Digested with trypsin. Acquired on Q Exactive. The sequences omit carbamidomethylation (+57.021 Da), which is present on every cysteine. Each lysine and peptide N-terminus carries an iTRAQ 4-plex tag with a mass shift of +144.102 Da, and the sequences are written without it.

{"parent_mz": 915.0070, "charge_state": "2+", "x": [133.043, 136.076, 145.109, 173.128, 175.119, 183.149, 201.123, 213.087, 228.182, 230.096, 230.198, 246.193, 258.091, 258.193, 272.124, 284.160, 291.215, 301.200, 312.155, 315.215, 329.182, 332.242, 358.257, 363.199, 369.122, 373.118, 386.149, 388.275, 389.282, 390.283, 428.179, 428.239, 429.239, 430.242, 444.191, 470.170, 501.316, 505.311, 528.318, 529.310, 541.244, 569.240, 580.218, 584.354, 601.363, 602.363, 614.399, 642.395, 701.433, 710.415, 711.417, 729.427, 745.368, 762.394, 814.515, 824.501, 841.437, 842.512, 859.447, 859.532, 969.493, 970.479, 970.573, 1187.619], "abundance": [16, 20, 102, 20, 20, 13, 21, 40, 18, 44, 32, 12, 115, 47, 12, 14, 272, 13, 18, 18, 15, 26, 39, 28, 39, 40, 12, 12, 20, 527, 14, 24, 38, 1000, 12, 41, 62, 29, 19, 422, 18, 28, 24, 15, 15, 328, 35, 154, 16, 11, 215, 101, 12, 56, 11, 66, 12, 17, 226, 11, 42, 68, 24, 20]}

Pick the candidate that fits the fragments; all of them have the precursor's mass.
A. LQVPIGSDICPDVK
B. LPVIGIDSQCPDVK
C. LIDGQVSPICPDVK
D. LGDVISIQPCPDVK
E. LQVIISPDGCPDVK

Final answer: D, LGDVISIQPCPDVK. For the b and y ions, the match counts are 6 for A, 6 for B, 6 for C, 15 for D and 6 for E.

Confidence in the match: confident, 99%
Peak assignments:
  133.043 imm C(cam)
  145.109 intact tag
  173.128 internal IS-CO
  201.123 internal IS
  213.087 internal PD
  230.096 internal PC-CO
  230.198 a1
  258.091 internal PC
  258.193 b1
  272.124 internal GDV
  291.215 y1
  312.155 internal PDV
  315.215 b2
  329.182 internal SIQ
  373.118 internal CPD
  386.149 internal QPC
  390.283 y2
  430.242 b3
  470.170 internal PCPD
  501.316 a4
  505.311 y3
  529.310 b4
  569.240 internal PCPDV
  584.354 y4-H2O
  602.363 y4
  614.399 a5
  642.395 b5
  701.433 a6
  711.417 b6-H2O
  729.427 b6
  745.368 y5-NH3
  762.394 y5
  814.515 a7
  824.501 b7-H2O
  841.437 y6-H2O
  842.512 b7
  859.447 y6
  969.493 y7-H2O
  970.479 y7-NH3
  970.573 b8
  1187.619 y9